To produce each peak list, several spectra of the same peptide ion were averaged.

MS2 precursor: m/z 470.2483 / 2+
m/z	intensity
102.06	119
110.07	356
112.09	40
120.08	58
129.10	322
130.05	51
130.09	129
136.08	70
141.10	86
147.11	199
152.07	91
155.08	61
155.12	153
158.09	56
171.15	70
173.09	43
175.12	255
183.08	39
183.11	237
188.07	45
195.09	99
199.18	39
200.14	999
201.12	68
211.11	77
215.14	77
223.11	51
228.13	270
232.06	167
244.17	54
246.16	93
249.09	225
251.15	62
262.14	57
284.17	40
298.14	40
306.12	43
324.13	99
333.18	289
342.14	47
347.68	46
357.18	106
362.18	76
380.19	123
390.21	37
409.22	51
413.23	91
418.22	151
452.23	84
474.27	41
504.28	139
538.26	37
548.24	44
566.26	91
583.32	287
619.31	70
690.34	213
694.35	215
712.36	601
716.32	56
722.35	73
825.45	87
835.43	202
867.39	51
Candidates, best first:
1. NLEIHGEK, 99%
Mods: none | Formula: C40H66N12O14 | Monoisotopic mass: 938.4821 Da | Share of listed intensity explained: 57% | Cleavages seen: 5 of 7 | Source protein: Probable pyridine nucleotide-disulfide oxidoreductase RclA (rclA, P77212) | Location: 115-122 | Species: Escherichia coli
Fragment assignments:
  102.06 imm E
  110.07 imm H
  129.10 y1-H2O
  130.09 y1-NH3
  147.11 y1
  195.09 internal-HG
  200.14 a2
  211.11 b2-NH3
  228.13 b2
  251.15 internal-IH
  306.12 internal-HGE-H2O
  324.13 internal-HGE
  333.18 y3
  347.68 y6-H2O++
  357.18 b3
  362.18 internal-EIH-H2O
  380.19 internal-EIH
  413.23 y7++
  452.23 y4-H2O
  583.32 y5
  694.35 y6-H2O
  712.36 y6
  825.45 y7

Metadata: This sample is of Escherichia coli origin. Fragmentation method: HCD.